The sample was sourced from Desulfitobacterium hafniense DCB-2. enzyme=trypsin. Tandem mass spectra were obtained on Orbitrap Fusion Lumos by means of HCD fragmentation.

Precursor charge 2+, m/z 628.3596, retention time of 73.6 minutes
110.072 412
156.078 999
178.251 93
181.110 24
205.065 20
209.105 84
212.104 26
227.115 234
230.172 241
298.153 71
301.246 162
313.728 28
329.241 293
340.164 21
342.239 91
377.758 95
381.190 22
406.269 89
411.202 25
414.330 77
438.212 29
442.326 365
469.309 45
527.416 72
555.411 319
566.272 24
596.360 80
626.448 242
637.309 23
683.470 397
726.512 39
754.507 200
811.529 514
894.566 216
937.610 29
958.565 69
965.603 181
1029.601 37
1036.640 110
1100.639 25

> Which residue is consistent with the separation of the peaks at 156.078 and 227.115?
A difference of 71.037 is observed; it matches alanine (A), residue mass 71.037.

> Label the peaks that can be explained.
156.08 y1+ | 227.12 y2+ | 298.15 y3+ | 329.24 b1+ | 442.33 b2+ | 555.41 b3+ | 626.45 b4+ | 683.47 b5+ | 754.51 b6+ | 811.53 b7+ | 958.57 b8+ | 1029.60 b9+ | 1100.64 b10+ | 209.11 y2-H2O+ | 381.19 y4-CH4SO+ | 438.21 y5-CH4SO+ | 566.27 y7-CH4SO+ | 637.31 y8-CH4SO+ | 894.57 b8-CH4SO+ | 965.60 b9-CH4SO+ | 1036.64 b10-CH4SO+ | 301.25 a1+ | 414.33 a2+ | 527.42 a3+ | 726.51 a6+ | 596.36 precursor-CH4SO++ | 205.07 int(GM(+15.99)) | 110.07 immonium H | 230.17 intact tag

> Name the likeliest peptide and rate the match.
(+229.16)-VIIAGAGM(+15.99)AAH
Confidence: secure

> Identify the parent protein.
N5-carboxyaminoimidazole ribonucleotide mutase (purE, B8FNZ9), residues 59 to 69.

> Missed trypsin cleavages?
No site was missed.